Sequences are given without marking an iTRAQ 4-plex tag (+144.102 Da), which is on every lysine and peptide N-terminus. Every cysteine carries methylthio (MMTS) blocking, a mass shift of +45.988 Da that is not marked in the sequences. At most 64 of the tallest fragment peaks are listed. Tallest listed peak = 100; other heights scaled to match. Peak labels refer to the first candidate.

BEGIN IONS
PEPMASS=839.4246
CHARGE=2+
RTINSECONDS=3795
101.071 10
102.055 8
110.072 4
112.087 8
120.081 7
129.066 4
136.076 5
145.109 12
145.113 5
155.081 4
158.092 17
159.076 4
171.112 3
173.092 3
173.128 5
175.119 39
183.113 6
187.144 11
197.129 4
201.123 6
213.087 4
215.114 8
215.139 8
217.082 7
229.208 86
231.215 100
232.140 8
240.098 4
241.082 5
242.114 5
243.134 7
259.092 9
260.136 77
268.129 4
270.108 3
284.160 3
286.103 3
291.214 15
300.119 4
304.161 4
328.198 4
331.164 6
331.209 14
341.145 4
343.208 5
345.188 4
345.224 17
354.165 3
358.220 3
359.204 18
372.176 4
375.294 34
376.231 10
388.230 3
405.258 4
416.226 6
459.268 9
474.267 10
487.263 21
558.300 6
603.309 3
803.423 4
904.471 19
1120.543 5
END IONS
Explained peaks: 260.136 b1, 175.119 y1, 487.263 b3, 904.471 y8, 359.204 b2, 158.092 y1-NH3, 345.224 y3, 331.209 a2, 145.109 whole tag, 474.267 y4, 101.071 Q immonium, 459.268 a3, 112.087 R-NH3 immonium, 102.055 E immonium, 232.140 y2, 215.114 y2-NH3, 558.300 b4, 1120.543 y10, 328.198 y3-NH3, 372.176 internal IEE, 803.423 y7, 603.309 y5, 354.165 internal IEE-H2O
Likeliest peptide: DVQATDTSIEELGR
Posterior probability: 0.99
Also possible: none found
Modifications: only the fixed ones; Chemical formula: C66[13C]3H116N19[15N]O28; Calculated mass: 1676.8339 Da; Matched intensity: 43%; Cleavages seen: 11 of 13; From protein: Stomatin-like protein 2, mitochondrial (Stoml2, Q99JB2); Residues: 336-349; Protein's organism: Mus musculus

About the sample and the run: The sample was sourced from Mus musculus. An enhancer in the IGF2 locus found hypomethylated in neurons of people with major psychosis was deleted in mice to test its role in dopamine function. Striatal synaptosomes from wild-type and Igf2 enhancer knockout mice (two pools of three mice per genotype) were compared by iTRAQ 4-plex quantitative proteomics. The sample: strain: 129S1 background; material: striatal synaptosomes; itraq channels: wild type and Igf2 enhancer knockout striatum pools. Digestion: trypsin. Data acquired on Q Exactive.